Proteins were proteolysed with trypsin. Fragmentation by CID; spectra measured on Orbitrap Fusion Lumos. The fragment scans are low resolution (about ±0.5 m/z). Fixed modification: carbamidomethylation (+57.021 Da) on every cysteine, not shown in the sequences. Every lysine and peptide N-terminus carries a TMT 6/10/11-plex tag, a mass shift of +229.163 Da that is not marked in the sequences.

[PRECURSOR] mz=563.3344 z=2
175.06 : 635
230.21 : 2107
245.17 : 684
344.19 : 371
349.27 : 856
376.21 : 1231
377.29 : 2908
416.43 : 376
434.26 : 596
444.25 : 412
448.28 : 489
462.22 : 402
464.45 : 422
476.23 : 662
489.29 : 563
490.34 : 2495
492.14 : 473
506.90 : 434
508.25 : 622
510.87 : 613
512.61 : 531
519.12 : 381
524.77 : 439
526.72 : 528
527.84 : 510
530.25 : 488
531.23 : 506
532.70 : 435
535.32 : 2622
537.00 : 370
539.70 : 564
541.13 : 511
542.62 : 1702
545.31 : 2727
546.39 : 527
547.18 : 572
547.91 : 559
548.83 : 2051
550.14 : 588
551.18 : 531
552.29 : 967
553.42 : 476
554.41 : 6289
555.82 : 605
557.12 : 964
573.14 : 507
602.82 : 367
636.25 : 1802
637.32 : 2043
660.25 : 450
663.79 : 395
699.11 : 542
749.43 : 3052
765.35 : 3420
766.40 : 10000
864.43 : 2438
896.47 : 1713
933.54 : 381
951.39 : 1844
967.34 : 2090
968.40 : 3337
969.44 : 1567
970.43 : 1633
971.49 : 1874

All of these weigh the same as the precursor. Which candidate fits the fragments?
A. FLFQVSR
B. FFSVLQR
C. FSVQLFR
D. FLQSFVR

Candidate A.

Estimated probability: 0.99
What each peak is: parent-H2O²⁺ (554.41); b4 (765.35); y6 (749.43); b1 (377.29); b2 (490.34); b5 (864.43); b3 (637.32); b6 (951.39); y5 (636.25); a1 (349.27); y1 (175.06); y4 (489.29); a2 (462.22); b6-H2O (933.54); y3-NH3 (344.19)